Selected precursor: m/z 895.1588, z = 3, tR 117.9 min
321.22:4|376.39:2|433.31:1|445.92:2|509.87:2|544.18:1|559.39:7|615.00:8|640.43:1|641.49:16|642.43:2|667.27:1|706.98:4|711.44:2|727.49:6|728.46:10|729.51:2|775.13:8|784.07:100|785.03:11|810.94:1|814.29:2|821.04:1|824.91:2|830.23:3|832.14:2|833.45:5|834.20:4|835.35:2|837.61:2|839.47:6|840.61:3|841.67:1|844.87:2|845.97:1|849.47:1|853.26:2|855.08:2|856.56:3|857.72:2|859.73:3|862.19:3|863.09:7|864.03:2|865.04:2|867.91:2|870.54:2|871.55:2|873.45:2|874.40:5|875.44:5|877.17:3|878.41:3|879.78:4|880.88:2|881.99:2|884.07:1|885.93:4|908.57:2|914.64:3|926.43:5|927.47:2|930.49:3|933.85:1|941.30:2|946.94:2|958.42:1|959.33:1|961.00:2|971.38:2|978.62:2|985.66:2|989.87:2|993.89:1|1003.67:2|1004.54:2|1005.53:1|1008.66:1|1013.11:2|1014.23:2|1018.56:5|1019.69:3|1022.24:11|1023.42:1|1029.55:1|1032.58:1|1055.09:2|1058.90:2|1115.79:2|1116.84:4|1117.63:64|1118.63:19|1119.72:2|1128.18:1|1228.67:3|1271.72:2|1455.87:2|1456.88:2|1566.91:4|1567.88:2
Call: (+229.16)-AQQGLYQVPGPSPQFQSPPAK(+229.16), very high, 99%
Elemental formula: C117[13C]8H193N29[15N]2O34
Mass error: +0.4 ppm
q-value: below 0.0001
Protein: Breast cancer anti-estrogen resistance protein 1 (BCAR1, P56945)
Measured neutral mass: 2682.455 Da
Fragment annotation: 641.49 = y4+ | 321.22 = y4++ | 728.46 = y5+ | 856.56 = y6+ | 1228.67 = y9+ | 615.00 = y9++ | 706.98 = y11++ | 1566.91 = y13+ | 784.07 = y13++ | 833.45 = y14++ | 727.49 = b5+ | 1018.56 = b7+ | 1117.63 = b8+ | 1455.87 = b12+ | 914.64 = b15++ | 978.62 = b16++ | 1022.24 = b17++ | 839.47 = y6-NH3+ | 775.13 = y13-H2O++ | 642.43 = y4+ isotope | 729.51 = y5+ isotope | 840.61 = y6-NH3+ isotope | 857.72 = y6+ isotope | 1019.69 = b7+ isotope | 1118.63 = b8+ isotope | 1456.88 = b12+ isotope | 1567.88 = y13+ isotope

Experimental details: Organism of origin: Homo sapiens. The digest was prepared with trypsin. These are CID spectra acquired on Orbitrap Fusion. Fragment masses are of low resolution, good to about 0.5 m/z.